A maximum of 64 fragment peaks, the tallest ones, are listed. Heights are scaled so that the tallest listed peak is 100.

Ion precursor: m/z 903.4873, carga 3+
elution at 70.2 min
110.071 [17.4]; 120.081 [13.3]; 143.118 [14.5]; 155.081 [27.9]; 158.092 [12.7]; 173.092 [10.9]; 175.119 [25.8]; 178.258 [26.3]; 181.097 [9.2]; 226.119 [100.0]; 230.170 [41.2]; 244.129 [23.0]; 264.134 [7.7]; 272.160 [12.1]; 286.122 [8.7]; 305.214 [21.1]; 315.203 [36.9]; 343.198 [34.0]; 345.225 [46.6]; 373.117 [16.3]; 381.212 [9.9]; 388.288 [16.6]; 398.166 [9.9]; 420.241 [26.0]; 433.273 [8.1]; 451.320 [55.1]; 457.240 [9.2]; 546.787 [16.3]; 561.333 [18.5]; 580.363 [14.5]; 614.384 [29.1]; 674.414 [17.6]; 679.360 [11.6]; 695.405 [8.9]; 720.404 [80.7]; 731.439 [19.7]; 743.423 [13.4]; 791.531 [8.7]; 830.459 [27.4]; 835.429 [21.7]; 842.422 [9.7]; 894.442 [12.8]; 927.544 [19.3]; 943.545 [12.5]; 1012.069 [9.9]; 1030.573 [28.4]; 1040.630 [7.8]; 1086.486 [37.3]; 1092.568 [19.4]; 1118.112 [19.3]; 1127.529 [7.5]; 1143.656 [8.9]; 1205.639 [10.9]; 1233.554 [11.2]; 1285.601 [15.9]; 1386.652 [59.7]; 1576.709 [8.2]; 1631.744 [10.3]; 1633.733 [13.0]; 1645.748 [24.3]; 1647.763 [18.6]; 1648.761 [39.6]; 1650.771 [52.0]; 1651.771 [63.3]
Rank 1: ATAVMPDGQFK[TMTpro]DISLSEYK[TMTpro] [0.99]
Mods: a TMTpro tag on K11 and a TMTpro tag on K19 | Elemental formula: C109[13C]14H196N24[15N]4O37S | Calculated monoisotopic mass: 2707.4388 Da | Intensity explained: 35% | Source protein: Peroxiredoxin-1 (Prdx1, P35700) | Neutral mass: 2707.440 Da
Fragment matches: 451.320 = y1 | 614.384 = y2 | 743.423 = y3 | 830.459 = y4 | 943.545 = y5 | 1030.573 = y6 | 1143.656 = y7 | 1012.069 = y12^2+ | 1118.112 = y14^2+ | 173.092 = b2 | 244.129 = b3 | 343.198 = b4 | 155.081 = b2-H2O | 226.119 = b3-H2O | 315.203 = a4 | 272.160 = internal TAV | 398.166 = internal PDGQ | 695.405 = internal FK[TMTpro]D | 120.081 = immonium F | 305.214 = tag ion

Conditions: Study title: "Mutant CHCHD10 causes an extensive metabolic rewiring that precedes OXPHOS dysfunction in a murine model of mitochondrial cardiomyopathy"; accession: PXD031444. The sample analysed here came from Mus musculus. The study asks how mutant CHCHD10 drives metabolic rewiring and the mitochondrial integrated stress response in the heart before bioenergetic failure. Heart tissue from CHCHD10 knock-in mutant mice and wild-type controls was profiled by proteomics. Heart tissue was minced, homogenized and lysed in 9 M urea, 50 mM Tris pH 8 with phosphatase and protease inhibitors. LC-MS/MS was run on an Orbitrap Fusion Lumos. Sample conditions: material: heart. Proteolysis was carried out with trypsin. Instrument: Orbitrap Fusion Lumos; fragmentation: HCD.